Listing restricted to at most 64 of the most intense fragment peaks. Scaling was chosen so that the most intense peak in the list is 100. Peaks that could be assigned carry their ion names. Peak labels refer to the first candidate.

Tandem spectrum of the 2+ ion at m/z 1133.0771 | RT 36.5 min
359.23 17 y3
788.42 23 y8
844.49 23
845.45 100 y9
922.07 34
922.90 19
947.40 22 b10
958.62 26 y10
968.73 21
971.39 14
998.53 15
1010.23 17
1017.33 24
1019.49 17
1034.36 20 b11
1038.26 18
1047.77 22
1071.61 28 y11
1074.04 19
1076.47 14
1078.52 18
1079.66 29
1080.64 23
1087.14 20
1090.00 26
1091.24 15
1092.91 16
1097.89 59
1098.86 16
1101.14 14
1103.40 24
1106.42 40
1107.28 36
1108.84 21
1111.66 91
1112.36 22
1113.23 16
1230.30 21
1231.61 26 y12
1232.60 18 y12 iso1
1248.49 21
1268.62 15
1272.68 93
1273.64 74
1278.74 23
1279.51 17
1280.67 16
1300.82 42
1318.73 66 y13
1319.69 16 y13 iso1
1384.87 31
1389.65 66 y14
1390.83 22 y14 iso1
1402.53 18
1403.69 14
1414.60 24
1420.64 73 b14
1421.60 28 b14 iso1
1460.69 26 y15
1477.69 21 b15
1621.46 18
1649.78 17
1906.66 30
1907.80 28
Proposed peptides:
* GIAM(+15.99)EVSTAASC(+57.02)LIGGSN(+0.98)AVIVK	0.95
Modifications: oxidation on M4, carbamidomethylation on C12 and deamidation on N18 | Elemental formula: C95H165N25O34S2 | Theoretical neutral mass: 2264.1392 Da | Explained intensity: 32% | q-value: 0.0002 | Neutral mass: 2264.140 Da

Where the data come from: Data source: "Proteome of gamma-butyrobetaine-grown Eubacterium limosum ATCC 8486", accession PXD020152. Sample species: Eubacterium limosum. Experimental condition: strain: ATCC 8486; genome: CP019962.1; material: cells; treatment: gamma-butyrobetaine as growth substrate; dose: 50 mM; medium: defined anaerobic low salt medium. The proteins underwent trypsin digestion. The mass spectrometer was Orbitrap Fusion. The fragment scans are low resolution (about ±0.5 m/z).